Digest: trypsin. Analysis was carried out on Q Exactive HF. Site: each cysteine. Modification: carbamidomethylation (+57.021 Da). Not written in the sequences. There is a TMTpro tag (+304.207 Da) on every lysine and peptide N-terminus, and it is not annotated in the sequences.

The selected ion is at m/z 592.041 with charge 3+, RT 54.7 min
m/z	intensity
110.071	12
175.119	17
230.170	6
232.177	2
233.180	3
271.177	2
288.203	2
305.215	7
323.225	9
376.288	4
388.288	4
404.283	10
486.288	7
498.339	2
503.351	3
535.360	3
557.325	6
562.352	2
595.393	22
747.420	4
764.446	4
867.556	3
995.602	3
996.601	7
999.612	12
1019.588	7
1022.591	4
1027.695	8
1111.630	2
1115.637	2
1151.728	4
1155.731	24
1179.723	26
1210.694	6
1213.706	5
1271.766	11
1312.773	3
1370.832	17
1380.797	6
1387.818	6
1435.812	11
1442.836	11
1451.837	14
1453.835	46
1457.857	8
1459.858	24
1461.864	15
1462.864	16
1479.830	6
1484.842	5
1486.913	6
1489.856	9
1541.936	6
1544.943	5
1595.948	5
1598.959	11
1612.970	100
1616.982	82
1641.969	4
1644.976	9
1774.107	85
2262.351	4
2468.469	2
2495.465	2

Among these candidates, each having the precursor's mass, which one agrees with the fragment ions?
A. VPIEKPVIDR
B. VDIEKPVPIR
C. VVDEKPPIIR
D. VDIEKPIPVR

Option C. Matched b and y ions: 3 for A, 5 for B, 12 for C and 3 for D.

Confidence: 0.99
Peak assignments: 175.119 [y1+], 271.177 [y2-NH3+], 288.203 [y2+], 305.215 [tag ion], 376.288 [a1+], 404.283 [b1+], 498.339 [y4+], 503.351 [b2+], 595.393 [y5+], 747.420 [b4+], 1027.695 [y6+], 1151.728 [a5+], 1179.723 [b5+], 1271.766 [y8+], 1370.832 [y9+], 1486.913 [b8+], 1774.107 [prec+]